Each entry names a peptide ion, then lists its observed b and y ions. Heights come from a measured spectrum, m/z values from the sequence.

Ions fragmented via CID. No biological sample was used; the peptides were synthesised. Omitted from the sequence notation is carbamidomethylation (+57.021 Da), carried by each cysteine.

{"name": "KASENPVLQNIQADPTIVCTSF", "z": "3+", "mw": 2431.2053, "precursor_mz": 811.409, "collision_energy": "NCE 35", "msms": [[253.118, 45, "y2"], [314.158, 15, "b6++"], [354.166, 45, "y3"], [416.214, 30, "b4"], [484.264, 76, "b9++"], [514.197, 227, "y4"], [530.257, 61, "b5"], [541.285, 76, "b10++"], [597.828, 454, "b11++"], [613.265, 333, "y5"], [627.310, 45, "b6"], [661.857, 182, "b12++"], [697.375, 484, "b13++"], [726.378, 166, "b7"], [754.889, 530, "b14++"], [803.415, 30, "b15++"], [827.397, 30, "y7"], [839.462, 182, "b8"], [910.481, 999, "b17++"], [924.450, 166, "y8"], [960.015, 984, "b18++"], [967.521, 91, "b9"], [1039.476, 379, "y9"], [1081.564, 197, "b10"], [1090.554, 666, "b20++"], [1110.514, 136, "y10"], [1134.070, 802, "b21++"], [1194.648, 91, "b11"], [1238.572, 106, "y11"], [1465.699, 30, "y13"]]}

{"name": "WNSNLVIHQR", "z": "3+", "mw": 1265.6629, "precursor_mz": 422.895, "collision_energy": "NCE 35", "msms": [[175.119, 18, "y1"], [220.622, 54, "y3++"], [277.164, 109, "y4++"], [301.130, 91, "b2"], [303.178, 54, "y2"], [326.698, 91, "y5++"], [383.240, 54, "y6++"], [388.162, 18, "b3"], [440.236, 327, "y3"], [483.778, 999, "y8++"], [540.799, 745, "y9++"], [546.783, 36, "b9++"], [553.320, 236, "y4"], [615.289, 36, "b5"], [652.389, 36, "y5"], [714.357, 18, "b6"]]}

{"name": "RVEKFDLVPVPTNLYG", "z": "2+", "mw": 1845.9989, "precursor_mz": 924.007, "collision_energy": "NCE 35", "msms": [[385.219, 20, "b3"], [513.314, 20, "b4"], [592.345, 20, "b10++"], [660.383, 30, "b5"], [664.330, 460, "y6"], [691.396, 20, "b12++"], [731.901, 10, "y13++"], [748.417, 90, "b13++"], [763.398, 20, "y7"], [775.410, 140, "b6"], [796.422, 40, "y14++"], [804.959, 290, "b14++"], [860.451, 659, "y8"], [886.491, 270, "b15++"], [888.494, 110, "b7"], [959.520, 140, "y9"], [987.562, 999, "b8"], [1072.604, 40, "y10"], [1084.615, 20, "b9"], [1183.683, 679, "b10"], [1462.794, 10, "y13"]]}

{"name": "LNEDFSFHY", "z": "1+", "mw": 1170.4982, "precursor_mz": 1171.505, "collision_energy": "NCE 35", "msms": [[466.208, 90, "y3"], [472.204, 20, "b4"], [553.241, 130, "y4"], [619.272, 30, "b5"], [700.309, 280, "y5"], [706.304, 30, "b6"], [815.336, 150, "y6"], [853.373, 100, "b7"], [944.378, 150, "y7"], [990.432, 999, "b8"], [1058.421, 50, "y8"]]}

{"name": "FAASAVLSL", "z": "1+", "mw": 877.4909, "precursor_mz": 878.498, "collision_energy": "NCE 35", "msms": [[290.150, 10, "b3"], [332.218, 10, "y3"], [377.182, 20, "b4"], [431.286, 30, "y4"], [448.219, 90, "b5"], [502.324, 90, "y5"], [547.287, 390, "b6"], [589.356, 140, "y6"], [660.372, 999, "b7"], [747.404, 500, "b8"]]}

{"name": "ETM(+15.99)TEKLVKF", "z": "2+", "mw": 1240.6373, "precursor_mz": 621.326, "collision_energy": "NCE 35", "msms": [[294.181, 407, "y2"], [378.133, 37, "b3"], [393.250, 111, "y3"], [425.205, 37, "b7++"], [432.763, 37, "y7++"], [474.739, 74, "b8++"], [506.334, 592, "y4"], [538.786, 740, "b9++"], [556.805, 481, "y9++"], [608.223, 185, "b5"], [634.429, 185, "y5"], [736.318, 74, "b6"], [763.471, 74, "y6"], [849.402, 222, "b7"], [864.519, 185, "y7"], [948.471, 999, "b8"], [1011.554, 74, "y8"], [1076.566, 74, "b9"]]}

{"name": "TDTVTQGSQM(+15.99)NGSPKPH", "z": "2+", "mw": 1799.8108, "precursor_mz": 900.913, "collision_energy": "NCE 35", "msms": [[253.130, 34, "y2"], [318.130, 34, "b3"], [381.224, 34, "y3"], [417.198, 69, "b4"], [478.277, 413, "y4"], [518.246, 69, "b5"], [565.309, 103, "y5"], [622.331, 138, "y6"], [642.294, 69, "y12++"], [646.304, 103, "b6"], [692.817, 655, "y13++"], [736.374, 276, "y7"], [742.352, 172, "y14++"], [792.875, 964, "y15++"], [850.389, 69, "y16++"], [883.409, 655, "y8"], [918.416, 34, "b9"], [1011.468, 34, "y9"], [1098.500, 241, "y10"], [1155.521, 999, "y11"], [1179.495, 69, "b11"], [1236.516, 69, "b12"], [1283.580, 276, "y12"], [1323.548, 207, "b13"], [1384.627, 413, "y13"], [1548.696, 138, "b15"]]}

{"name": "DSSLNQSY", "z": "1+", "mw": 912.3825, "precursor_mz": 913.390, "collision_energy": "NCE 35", "msms": [[397.172, 90, "y3"], [403.182, 40, "b4"], [511.215, 350, "y4"], [517.225, 140, "b5"], [624.299, 80, "y5"], [645.284, 629, "b6"], [711.331, 210, "y6"], [732.316, 999, "b7"], [798.363, 40, "y7"]]}

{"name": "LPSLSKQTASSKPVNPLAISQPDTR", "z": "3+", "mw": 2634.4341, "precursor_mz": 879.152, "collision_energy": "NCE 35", "msms": [[276.167, 260, "y2"], [298.176, 30, "b3"], [391.194, 10, "y3"], [411.260, 30, "b4"], [428.250, 20, "b8++"], [444.233, 10, "y8++"], [463.769, 20, "b9++"], [488.246, 180, "y4"], [498.292, 70, "b5"], [500.775, 20, "y9++"], [507.285, 20, "b10++"], [549.301, 70, "y10++"], [550.801, 30, "b11++"], [606.323, 80, "y11++"], [614.848, 130, "b12++"], [616.305, 90, "y5"], [626.387, 140, "b6"], [655.857, 50, "y12++"], [663.375, 60, "b13++"], [703.337, 529, "y6"], [704.383, 450, "y13++"], [712.909, 210, "b14++"], [754.446, 80, "b7"], [768.431, 110, "y14++"], [769.930, 480, "b15++"], [811.947, 60, "y15++"], [816.421, 509, "y7"], [818.457, 170, "b16++"], [855.493, 280, "b8"], [887.458, 280, "y8"], [890.981, 70, "y17++"], [910.517, 260, "b18++"], [926.531, 180, "b9"], [941.505, 230, "y18++"], [967.060, 340, "b19++"], [1000.542, 150, "y9"], [1005.534, 330, "y19++"], [1010.576, 160, "b20++"], [1013.563, 120, "b10"], [1069.582, 190, "y20++"], [1074.605, 330, "b21++"], [1097.595, 999, "y10"], [1100.595, 200, "b11"], [1113.098, 270, "y21++"], [1123.131, 30, "b22++"], [1169.640, 90, "y22++"], [1180.645, 869, "b23++"], [1211.638, 509, "y11"], [1213.156, 290, "y23++"], [1228.690, 280, "b12"], [1231.168, 50, "b24++"], [1261.682, 100, "y24++"], [1310.706, 40, "y12"], [1325.742, 10, "b13"], [1407.759, 380, "y13"], [1424.811, 40, "b14"], [1538.854, 70, "b15"]]}

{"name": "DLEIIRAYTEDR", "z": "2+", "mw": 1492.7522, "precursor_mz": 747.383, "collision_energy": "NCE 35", "msms": [[229.118, 10, "b2"], [290.146, 140, "y2"], [358.161, 40, "b3"], [370.719, 10, "b6++"], [455.723, 20, "y7++"], [471.245, 20, "b4"], [487.769, 10, "b8++"], [512.265, 20, "y8++"], [520.236, 30, "y4"], [568.807, 170, "y9++"], [602.814, 10, "b10++"], [633.328, 30, "y10++"], [660.328, 20, "b11++"], [683.299, 70, "y5"], [689.870, 999, "y11++"], [740.430, 30, "b6"], [754.337, 60, "y6"], [811.467, 10, "b7"], [974.531, 40, "b8"], [1075.578, 30, "b9"], [1204.621, 310, "b10"], [1319.648, 270, "b11"]]}